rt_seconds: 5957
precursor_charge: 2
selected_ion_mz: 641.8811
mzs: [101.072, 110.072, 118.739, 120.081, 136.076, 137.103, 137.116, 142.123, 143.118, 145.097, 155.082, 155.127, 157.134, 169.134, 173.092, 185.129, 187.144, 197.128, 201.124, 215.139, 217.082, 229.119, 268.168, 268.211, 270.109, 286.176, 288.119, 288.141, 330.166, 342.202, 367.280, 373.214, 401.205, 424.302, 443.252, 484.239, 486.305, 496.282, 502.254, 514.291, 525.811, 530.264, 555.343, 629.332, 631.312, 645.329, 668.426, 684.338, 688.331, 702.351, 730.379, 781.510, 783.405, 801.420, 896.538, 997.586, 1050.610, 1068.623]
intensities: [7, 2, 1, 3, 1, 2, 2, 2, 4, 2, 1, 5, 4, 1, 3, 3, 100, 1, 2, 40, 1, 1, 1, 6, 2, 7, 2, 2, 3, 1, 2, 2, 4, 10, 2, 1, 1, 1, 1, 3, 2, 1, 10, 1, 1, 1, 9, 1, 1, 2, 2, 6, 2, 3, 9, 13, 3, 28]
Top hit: TLATDILMGVLK(+8) (0.99)
Modified residues: a heavy SILAC label on K12
Precursor mass error: +1.5 ppm
Backbone bonds with an ion: 10 of 11
Protein match: ATP-dependent RNA helicase DHX15 (DHX15, O43143)
Position in protein: 266-277
Species: Homo sapiens
Neutral mass: 1281.748 Da
Residues the ladder does not order: T1-L2
Interpreted peaks: y(1) 155.127; y(2) 268.211; y(3) 367.280; y(4) 424.302; y(5) 555.343; y(6) 668.426; y(7) 781.510; y(8) 896.538; y(9) 997.586; y(10) 1068.623; b(2) 215.139; b(3) 286.176; b(5) 502.254; y(1)-H2O 137.116; y(10)-H2O 1050.610; y(10)-H2O++ 525.811; b(2)-H2O 197.128; b(3)-H2O 268.168; b(5)-H2O 484.239; a(2) 187.144; internal-AT-CO 145.097; internal-AT-H2O 155.082; internal-LA-CO 157.134; internal-AT 173.092; internal-LA 185.129; internal-DI-CO 201.124; internal-TD 217.082; internal-DI 229.119; internal-ATD-H2O 270.109; internal-ATD 288.119; internal-TDI 330.166; internal-DIL 342.202; internal-LATD 401.205; internal-TDIL 443.252

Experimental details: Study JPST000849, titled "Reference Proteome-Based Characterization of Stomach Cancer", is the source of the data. Origin (species): Homo sapiens. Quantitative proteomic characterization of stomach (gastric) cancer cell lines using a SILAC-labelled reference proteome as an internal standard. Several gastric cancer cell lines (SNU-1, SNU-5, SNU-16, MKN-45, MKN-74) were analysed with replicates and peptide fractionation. Sample details: strain: SNU-1; material: cells; health: stomach cancer; fraction: fraction 7. Protease used: trypsin. MS2 spectra: HCD, acquired on Q Exactive.